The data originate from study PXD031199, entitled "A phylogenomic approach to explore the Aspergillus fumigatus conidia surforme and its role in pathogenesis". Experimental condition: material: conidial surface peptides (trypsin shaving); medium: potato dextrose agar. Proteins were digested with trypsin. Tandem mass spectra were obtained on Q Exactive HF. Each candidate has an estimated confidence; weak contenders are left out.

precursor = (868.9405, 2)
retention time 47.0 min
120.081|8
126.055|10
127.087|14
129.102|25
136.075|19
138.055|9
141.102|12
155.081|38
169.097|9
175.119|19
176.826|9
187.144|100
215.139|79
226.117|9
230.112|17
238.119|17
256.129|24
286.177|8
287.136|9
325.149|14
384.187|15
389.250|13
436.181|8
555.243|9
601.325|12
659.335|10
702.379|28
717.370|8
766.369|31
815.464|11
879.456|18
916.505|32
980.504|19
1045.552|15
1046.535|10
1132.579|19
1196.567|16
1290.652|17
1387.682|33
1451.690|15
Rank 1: TLAPGTSETLTM(ox)EITR
Chance of being right: 99%
Formula: C72H125N19O28S; Monoisotopic mass: 1735.8662 Da; Precursor mass error: +0.1 ppm; Share of listed intensity explained: 73%; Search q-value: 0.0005; Precursor neutral mass: 1735.866 Da; Order not fixed by the main ion series: T1-L2, P4-T6, S7-E8, T11-E13, I14-T15
Peak identities:
120.081|8 "n/a"
126.055|10 "n/a"
127.087|14 "internal PG-CO"
129.102|25 "n/a"
136.075|19 "n/a"
138.055|9 "n/a"
141.102|12 "internal AP-CO"
155.081|38 "internal PG"
169.097|9 "internal AP"
175.119|19 "y(1)"
176.826|9 "n/a"
187.144|100 "a(2)"
215.139|79 "b(2)"
226.117|9 "internal APG"
230.112|17 "n/a"
238.119|17 "internal PGT-H2O"
256.129|24 "internal PGT"
286.177|8 "b(3)"
287.136|9 "n/a"
325.149|14 "n/a"
384.187|15 "n/a"
389.250|13 "y(3)"
436.181|8 "n/a"
555.243|9 "n/a"
601.325|12 "y(5)-CH4SO"
659.335|10 "n/a"
702.379|28 "y(6)-CH4SO"
717.370|8 "n/a"
766.369|31 "y(6)"
815.464|11 "y(7)-CH4SO"
879.456|18 "y(7)"
916.505|32 "y(8)-CH4SO"
980.504|19 "y(8)"
1045.552|15 "y(9)-CH4SO"
1046.535|10 "n/a"
1132.579|19 "y(10)-CH4SO"
1196.567|16 "y(10)"
1290.652|17 "y(12)-CH4SO"
1387.682|33 "n/a"
1451.690|15 "y(13)"